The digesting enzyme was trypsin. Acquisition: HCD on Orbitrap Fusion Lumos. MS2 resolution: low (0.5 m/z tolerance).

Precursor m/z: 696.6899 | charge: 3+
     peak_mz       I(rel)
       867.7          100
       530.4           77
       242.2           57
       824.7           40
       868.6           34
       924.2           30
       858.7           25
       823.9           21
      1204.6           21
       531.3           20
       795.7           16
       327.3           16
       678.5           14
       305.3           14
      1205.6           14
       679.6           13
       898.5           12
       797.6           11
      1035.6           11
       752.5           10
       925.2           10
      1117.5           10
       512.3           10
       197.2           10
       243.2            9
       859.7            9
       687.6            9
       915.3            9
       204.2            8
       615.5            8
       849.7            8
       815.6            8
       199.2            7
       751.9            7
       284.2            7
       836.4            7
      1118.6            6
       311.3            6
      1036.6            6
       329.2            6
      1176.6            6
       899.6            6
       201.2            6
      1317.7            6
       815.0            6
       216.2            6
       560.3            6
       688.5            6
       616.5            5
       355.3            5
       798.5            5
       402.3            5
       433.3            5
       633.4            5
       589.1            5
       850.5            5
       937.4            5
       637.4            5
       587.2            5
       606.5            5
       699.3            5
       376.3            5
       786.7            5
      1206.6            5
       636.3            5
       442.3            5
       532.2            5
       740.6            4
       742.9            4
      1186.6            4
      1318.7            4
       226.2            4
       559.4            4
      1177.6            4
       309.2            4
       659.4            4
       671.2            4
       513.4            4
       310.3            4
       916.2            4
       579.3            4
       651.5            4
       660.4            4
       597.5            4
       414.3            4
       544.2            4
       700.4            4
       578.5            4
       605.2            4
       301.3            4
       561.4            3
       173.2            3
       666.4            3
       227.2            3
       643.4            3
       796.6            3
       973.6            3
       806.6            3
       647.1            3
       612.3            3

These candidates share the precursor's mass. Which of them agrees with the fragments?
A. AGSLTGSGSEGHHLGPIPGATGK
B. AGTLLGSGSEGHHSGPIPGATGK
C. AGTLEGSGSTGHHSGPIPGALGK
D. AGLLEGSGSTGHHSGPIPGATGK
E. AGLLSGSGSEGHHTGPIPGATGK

Answer: E, AGLLSGSGSEGHHTGPIPGATGK. Matches among the b and y ions: 11 for A, 11 for B, 5 for C, 14 for D and 23 for E.

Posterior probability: 0.99
Peak assignments: 204.2 (y2), 242.2 (b3), 305.3 (y3), 327.3 (a4), 355.3 (b4), 376.3 (y4), 433.3 (y5), 442.3 (b5), 512.3 (y6-18), 530.4 (y6), 531.3 (y6 iso1), 740.6 (y8), 795.7 (y17^2), 797.6 (y9), 798.5 (y9 iso1), 823.9 (y18^2), 867.7 (y19^2), 898.5 (y10), 899.6 (y10 iso1), 915.3 (y20-18^2), 924.2 (y20^2), 1035.6 (y11), 1036.6 (y11 iso1)